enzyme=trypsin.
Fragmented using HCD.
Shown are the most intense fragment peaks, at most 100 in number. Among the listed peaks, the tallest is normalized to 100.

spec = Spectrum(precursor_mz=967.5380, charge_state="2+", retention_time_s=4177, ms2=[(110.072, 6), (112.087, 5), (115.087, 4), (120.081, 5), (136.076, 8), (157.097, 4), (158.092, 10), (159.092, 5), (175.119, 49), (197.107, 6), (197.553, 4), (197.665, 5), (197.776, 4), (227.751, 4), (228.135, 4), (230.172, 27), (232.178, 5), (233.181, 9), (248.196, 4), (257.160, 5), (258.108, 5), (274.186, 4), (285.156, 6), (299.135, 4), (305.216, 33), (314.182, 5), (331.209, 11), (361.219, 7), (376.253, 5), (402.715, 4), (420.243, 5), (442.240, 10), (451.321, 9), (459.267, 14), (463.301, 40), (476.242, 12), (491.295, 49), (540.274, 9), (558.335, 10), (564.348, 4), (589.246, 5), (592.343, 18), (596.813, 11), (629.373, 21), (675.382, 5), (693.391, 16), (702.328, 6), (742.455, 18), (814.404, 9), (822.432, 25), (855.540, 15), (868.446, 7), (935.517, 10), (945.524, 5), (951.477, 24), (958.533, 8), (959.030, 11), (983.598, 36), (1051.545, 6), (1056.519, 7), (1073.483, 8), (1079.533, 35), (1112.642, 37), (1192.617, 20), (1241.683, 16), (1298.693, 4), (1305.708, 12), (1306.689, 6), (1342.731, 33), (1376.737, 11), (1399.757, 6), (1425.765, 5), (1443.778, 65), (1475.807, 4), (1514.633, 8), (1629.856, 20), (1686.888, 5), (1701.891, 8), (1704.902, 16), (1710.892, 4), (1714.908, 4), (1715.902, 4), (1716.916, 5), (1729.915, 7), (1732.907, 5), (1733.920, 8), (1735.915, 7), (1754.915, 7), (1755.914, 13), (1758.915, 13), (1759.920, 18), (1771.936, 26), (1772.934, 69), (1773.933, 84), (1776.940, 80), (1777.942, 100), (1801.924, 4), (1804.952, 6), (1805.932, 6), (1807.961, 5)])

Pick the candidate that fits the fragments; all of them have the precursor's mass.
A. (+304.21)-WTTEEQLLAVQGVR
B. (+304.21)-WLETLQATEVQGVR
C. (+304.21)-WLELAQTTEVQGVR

A

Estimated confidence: 0.99
Identified fragments:
175.119  y1
274.186  y2
331.209  y3
459.267  y4
558.335  y5
629.373  y6
742.455  y7
855.540  y8
983.598  y9
1112.642  y10
1241.683  y11
1342.731  y12
1443.778  y13
491.295  b1
592.343  b2
693.391  b3
822.432  b4
951.477  b5
1079.533  b6
1192.617  b7
1305.708  b8
1376.737  b9
1475.807  b10
158.092  y1-17
257.160  y2-17
314.182  y3-17
442.240  y4-17
1425.765  y13-18
675.382  b3-18
463.301  a1
564.348  a2
958.533  precursor-18^2
959.030  precursor-17^2
157.097  int GV
228.135  int VQ
258.108  int EQ
285.156  int VQG
112.087  immonium R-17
159.092  immonium W
305.216  whole tag